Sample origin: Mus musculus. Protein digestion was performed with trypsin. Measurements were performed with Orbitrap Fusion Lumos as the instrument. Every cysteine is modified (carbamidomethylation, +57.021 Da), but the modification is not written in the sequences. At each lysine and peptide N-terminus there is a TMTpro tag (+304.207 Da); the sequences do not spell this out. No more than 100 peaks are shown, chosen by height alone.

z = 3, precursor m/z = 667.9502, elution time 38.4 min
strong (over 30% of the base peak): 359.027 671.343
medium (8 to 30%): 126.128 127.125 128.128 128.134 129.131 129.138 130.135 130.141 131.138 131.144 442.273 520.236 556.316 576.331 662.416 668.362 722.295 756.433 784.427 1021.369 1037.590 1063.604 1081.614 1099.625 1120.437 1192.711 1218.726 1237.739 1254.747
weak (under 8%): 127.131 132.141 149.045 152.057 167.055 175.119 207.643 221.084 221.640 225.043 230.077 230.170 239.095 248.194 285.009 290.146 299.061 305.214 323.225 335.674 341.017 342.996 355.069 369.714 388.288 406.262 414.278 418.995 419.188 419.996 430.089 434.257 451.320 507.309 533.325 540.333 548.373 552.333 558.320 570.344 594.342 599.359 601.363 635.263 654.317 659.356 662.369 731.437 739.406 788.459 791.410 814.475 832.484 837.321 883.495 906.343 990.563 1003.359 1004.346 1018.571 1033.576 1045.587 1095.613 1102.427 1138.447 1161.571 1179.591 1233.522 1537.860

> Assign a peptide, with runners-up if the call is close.
HNDIVDS[Phospho]DSDTEDR
Conf.: 99%

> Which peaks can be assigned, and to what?
- tag reporter, 126.128
- tag reporter, 127.125
- tag reporter, 127.131
- tag reporter, 128.128
- tag reporter, 128.134
- tag reporter, 129.131
- tag reporter, 129.138
- tag reporter, 130.135
- tag reporter, 130.141
- tag reporter, 131.138
- tag reporter, 131.144
- tag reporter, 132.141
- y1, 175.119
- b1²⁺, 221.640
- y2, 290.146
- whole tag, 305.214
- a1, 414.278
- y3, 419.188
- b1, 442.273
- y4, 520.236
- b2, 556.316
- y5, 635.263
- b3-NH3, 654.317
- b3, 671.343
- y6, 722.295
- a4, 756.433
- b4, 784.427
- y7, 837.321
- b5, 883.495
- y8-H3PO4, 906.343
- y9-H3PO4, 1021.369
- y10-H3PO4, 1120.437
- y11-H3PO4, 1233.522

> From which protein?
Nucleolar protein 14 (Nop14, Q8R3N1), residues 140 to 153.